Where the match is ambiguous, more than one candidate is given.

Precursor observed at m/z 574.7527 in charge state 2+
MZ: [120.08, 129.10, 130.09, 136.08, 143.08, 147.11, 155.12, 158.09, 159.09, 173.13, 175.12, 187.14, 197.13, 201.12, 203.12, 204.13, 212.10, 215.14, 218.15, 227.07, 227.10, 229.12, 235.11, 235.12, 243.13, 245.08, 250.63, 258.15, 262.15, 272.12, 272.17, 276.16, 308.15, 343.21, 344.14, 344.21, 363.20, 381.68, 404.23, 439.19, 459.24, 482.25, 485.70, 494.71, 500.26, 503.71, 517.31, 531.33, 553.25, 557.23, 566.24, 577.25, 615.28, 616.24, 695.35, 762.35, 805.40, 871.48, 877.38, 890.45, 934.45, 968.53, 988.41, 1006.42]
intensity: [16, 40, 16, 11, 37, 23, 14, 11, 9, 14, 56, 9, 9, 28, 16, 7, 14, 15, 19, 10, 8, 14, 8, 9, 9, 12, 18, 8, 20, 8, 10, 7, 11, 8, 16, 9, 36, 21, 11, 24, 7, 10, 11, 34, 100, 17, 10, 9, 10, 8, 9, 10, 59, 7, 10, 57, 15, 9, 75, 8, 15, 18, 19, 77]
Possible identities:
- [+43.0058]-VEDFDHTSR, confident, 99%
Modifications: carbamylation on the N-terminus
Formula: C47H69N15O19
Precursor error: +1.2 ppm
Protein: OTU domain-containing protein 4 (OTUD4, Q01804)
Protein positions: 427-435
Precursor neutral mass: 1147.491 Da
Order taken from the database: none
Peak identities: 175.12 [y1], 262.15 [y2], 363.20 [y3], 500.26 [y4], 250.63 [y4^2+], 615.28 [y5], 308.15 [y5^2+], 762.35 [y6], 381.68 [y6^2+], 877.38 [y7], 439.19 [y7^2+], 1006.42 [y8], 503.71 [y8^2+], 143.08 [b1], 272.12 [b2], 158.09 [y1-NH3], 482.25 [y4-H2O], 988.41 [y8-H2O], 494.71 [y8-H2O^2+], 566.24 [p-NH3^2+], 227.07 [int(ED-H2O)], 245.08 [int(ED)], 120.08 [immonium F]

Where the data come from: Derived from Homo sapiens. Digestion protease: trypsin. Fragmentation was carried out by HCD.